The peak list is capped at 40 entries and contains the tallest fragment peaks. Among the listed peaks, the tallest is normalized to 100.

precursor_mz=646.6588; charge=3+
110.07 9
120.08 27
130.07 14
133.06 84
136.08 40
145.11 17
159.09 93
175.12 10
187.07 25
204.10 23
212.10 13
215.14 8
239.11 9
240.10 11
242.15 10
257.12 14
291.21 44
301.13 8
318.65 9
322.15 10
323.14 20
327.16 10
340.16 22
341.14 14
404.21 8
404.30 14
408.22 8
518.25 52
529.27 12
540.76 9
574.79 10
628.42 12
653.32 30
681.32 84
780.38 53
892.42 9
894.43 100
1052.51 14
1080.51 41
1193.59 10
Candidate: [iTRAQ4plex]-VC[Carbamidomethyl]NYVNWIQQTIAAN [high, 99%]
PTMs: an iTRAQ 4-plex tag on the N-terminus and carbamidomethylation on C2 | Formula: C83[13C]3H132N23[15N]O25S | Calculated mass: 1936.9587 Da | Intensity explained: 71% | Bonds covered: 9 of 14 | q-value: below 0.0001 | Organism: Sus scrofa | Measured neutral mass: 1936.955 Da | Order not fixed by the main ion series: V1-C2, Q9-A13
Explained peaks:
110.07 9 ?
120.08 27 ?
130.07 14 ?
133.06 84 y1+
136.08 40 imm Y
145.11 17 intact tag
159.09 93 imm W
175.12 10 ?
187.07 25 y2-NH3+
204.10 23 y2+
212.10 13 ?
215.14 8 int TI
239.11 9 ?
240.10 11 ?
242.15 10 int IQ
257.12 14 y3-H2O+
291.21 44 ?
301.13 8 int NW
318.65 9 ?
322.15 10 ?
323.14 20 ?
327.16 10 ?
340.16 22 ?
341.14 14 ?
404.21 8 b2+
404.30 14 ?
408.22 8 ?
518.25 52 b3+
529.27 12 ?
540.76 9 ?
574.79 10 ?
628.42 12 ?
653.32 30 a4+
681.32 84 b4+
780.38 53 b5+
892.42 9 ?
894.43 100 b6+
1052.51 14 a7+
1080.51 41 b7+
1193.59 10 b8+

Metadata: Source organism: Mus musculus. Pooled sperm proteins reduced with DTT, alkylated with iodoacetamide, trypsin digested overnight, iTRAQ labelled; analysed on a Q Exactive. Sample details: material: sperm; itraq mix: Cmtm4 knockout and wild type. The proteins underwent trypsin digestion. MS instrument: Q Exactive.